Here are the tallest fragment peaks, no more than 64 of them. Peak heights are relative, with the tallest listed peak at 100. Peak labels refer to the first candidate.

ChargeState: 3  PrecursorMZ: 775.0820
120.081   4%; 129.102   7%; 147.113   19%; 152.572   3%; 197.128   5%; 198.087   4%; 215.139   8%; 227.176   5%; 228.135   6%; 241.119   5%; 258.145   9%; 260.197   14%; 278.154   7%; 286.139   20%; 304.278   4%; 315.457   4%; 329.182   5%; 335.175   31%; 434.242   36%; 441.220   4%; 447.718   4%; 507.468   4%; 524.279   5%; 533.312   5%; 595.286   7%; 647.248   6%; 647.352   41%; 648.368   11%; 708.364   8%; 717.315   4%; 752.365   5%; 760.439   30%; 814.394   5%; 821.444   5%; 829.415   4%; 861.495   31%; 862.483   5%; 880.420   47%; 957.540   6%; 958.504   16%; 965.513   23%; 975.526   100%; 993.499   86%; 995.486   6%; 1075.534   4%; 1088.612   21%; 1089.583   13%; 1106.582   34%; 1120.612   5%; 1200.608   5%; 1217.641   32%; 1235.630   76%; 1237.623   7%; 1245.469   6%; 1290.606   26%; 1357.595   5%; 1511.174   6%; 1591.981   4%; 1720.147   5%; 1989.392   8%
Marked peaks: 147.113 = y1, 278.154 = y2, 335.175 = y3, 434.242 = y4, 533.312 = y5, 647.352 = y6, 760.439 = y7, 861.495 = y8, 975.526 = y9, 1088.612 = y10, 1217.641 = y11, 286.139 = b3, 752.365 = b7, 880.420 = b8, 993.499 = b9, 1106.582 = b10, 1235.630 = b11, 129.102 = y1-18, 958.504 = y9-17, 258.145 = a3, 197.128 = internal LT-18, 215.139 = internal LT, 227.176 = internal LL, 228.135 = internal IN, 329.182 = internal INT
Top candidate: N[Deamidated]GLLTDHQLLEINTINVVGMK [0.98]
Intensity explained: 74%; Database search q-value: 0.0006; Protein match: Syntenin-1-like (LOC113504658, A0A7E5WQ52); Stretches of unproven order: N1-L3, L4-H7

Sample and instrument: Species listed for the study: Spodoptera frugiperda and Trichoplusia ni. Sample conditions: strain: High Five; material: cells; extract: tryptic peptides, high pH reversed-phase prefractionated; method: MaxQuant Andromeda peak list, HCD FTMS. Enzymatic digestion was performed using trypsin. Charge deconvolution was applied to those fragments whose charge was readable.